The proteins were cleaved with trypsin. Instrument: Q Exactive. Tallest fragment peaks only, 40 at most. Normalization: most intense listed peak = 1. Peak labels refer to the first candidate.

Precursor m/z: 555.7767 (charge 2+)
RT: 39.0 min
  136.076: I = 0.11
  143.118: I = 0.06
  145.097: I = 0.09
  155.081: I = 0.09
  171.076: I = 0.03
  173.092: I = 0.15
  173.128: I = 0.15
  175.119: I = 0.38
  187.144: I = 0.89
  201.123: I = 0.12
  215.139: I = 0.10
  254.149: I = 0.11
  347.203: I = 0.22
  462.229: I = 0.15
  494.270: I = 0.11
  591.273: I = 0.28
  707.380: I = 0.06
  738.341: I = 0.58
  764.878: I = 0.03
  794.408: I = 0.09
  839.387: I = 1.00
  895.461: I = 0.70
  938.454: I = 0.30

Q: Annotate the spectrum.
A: 145.097 -> a2 | 155.081 -> b2-H2O | 173.092 -> b2 | 173.128 -> TV-CO internal | 175.119 -> y1 | 201.123 -> TV internal | 254.149 -> b3-H2O | 347.203 -> y3 | 462.229 -> y4 | 591.273 -> y5 | 738.341 -> y6 | 839.387 -> y7 | 938.454 -> y8

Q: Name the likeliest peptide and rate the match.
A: ATVTFEN[+0.9840]ATR
Reliability: 99%

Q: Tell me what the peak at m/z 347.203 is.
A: m/z: 347.203 | Ion: y3 | Description: the last 3 residues (ATR), charge 1+

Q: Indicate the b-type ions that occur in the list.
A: b2.